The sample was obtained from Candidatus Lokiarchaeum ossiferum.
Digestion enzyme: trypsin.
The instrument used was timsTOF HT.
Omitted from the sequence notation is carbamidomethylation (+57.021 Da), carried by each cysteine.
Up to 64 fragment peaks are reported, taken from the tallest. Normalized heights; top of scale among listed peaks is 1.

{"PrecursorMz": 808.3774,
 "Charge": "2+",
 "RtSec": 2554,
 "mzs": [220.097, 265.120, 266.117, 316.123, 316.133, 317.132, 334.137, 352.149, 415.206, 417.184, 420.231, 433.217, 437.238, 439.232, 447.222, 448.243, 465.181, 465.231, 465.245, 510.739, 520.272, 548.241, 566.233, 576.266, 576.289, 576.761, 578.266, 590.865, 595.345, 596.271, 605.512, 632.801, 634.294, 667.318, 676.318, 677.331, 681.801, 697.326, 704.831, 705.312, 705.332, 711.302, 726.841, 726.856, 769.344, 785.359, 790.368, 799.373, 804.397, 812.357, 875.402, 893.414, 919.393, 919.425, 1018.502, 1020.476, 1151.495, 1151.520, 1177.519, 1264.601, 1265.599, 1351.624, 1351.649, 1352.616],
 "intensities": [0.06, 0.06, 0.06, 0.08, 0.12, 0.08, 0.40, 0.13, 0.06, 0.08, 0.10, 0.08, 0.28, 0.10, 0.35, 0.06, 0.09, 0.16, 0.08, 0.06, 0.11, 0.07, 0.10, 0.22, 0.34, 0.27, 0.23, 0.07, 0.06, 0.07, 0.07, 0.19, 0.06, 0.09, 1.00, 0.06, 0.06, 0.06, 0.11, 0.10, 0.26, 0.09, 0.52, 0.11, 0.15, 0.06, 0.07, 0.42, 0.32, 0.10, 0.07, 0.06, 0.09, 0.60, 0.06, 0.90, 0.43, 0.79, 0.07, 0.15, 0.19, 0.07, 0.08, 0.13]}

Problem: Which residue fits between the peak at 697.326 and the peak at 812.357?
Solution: With a residue mass of 115.027, aspartate (D) matches the gap of 115.031.

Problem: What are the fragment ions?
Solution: {"y(11)^2+": 676.32, "y(8)": 1020.48, "y(9)": 1151.52, "y(7)": 919.43, "y(12)^2+": 726.84, "parent-18^2+": 799.37, "b(3)-18": 334.14, "b(4)-18": 447.22, "y(4)": 576.29, "y(6)": 804.40, "a(4)": 437.24, "y(5)": 705.33, "b(5)-18": 578.27, "y(9)^2+": 576.27, "y(10) M+1": 1265.60, "y(10)^2+": 632.80, "b(4)": 465.23, "y(10)": 1264.60, "b(3)": 352.15, "y(3)": 439.23, "b(7)": 812.36, "y(11)-18^2+": 667.32, "b(10)": 1177.52, "y(11)": 1351.62, "b(5)": 596.27, "y(8)^2+": 510.74, "b(6)": 697.33, "b(8)-18": 893.41, "b(2)": 265.12}

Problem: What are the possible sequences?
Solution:
1) YTSIMTDVEHYTR: 99%

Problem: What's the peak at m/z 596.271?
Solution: Identity of m/z 596.271: b(5) - the first 5 residues (YTSIM), charge 1+.

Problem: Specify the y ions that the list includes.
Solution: y3, y4, y5, y6, y7, y8, y9, y10, y11 and y12.

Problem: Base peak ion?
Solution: The ion at m/z 676.318 is y(11)^2+, corresponding to the last 11 residues (SIMTDVEHYTR), charge 2+.

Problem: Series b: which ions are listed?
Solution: b2, b3, b4, b5, b6, b7 and b10.